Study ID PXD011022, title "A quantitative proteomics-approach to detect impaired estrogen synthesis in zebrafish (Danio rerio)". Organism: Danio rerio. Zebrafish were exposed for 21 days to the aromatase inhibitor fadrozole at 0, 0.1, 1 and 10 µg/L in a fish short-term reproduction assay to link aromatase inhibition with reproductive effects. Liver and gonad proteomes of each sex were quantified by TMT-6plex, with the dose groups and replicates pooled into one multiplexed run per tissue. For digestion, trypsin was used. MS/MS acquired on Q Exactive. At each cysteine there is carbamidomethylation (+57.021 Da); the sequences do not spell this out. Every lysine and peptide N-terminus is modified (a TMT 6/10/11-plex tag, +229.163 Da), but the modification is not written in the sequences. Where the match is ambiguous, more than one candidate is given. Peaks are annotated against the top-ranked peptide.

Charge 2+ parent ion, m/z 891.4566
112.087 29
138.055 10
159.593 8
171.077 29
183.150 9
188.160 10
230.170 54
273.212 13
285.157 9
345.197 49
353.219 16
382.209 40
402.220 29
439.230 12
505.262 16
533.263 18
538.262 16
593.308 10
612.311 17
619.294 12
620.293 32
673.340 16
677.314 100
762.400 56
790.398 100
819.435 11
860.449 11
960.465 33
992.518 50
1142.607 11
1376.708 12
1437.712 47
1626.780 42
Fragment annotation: 612.311 is y6 | 992.518 is y10 | 1437.712 is y15 | 345.197 is b1 +D | 402.220 is b2 +G | 533.263 is b3 +M | 620.293 is b4 +S | 677.314 is b5 +G | 790.398 is b6 +L | 960.465 is b8 +P[+15.9949]G | 538.262 is y5-NH3 | 505.262 is a3 | 762.400 is a6 | 171.077 is int P[+15.9949]G | 112.087 is immonium R-NH3 | 230.170 is whole tag
Proposed sequence: DGMSGLP[+15.9949]GPIGP[+15.9949]P[+15.9949]GPR, probability 0.35; alternatively DGMSGLP[+15.9949]GPIGPP[+15.9949]GP[+15.9949]R, probability 0.35
Precursor neutral mass: 1780.899 Da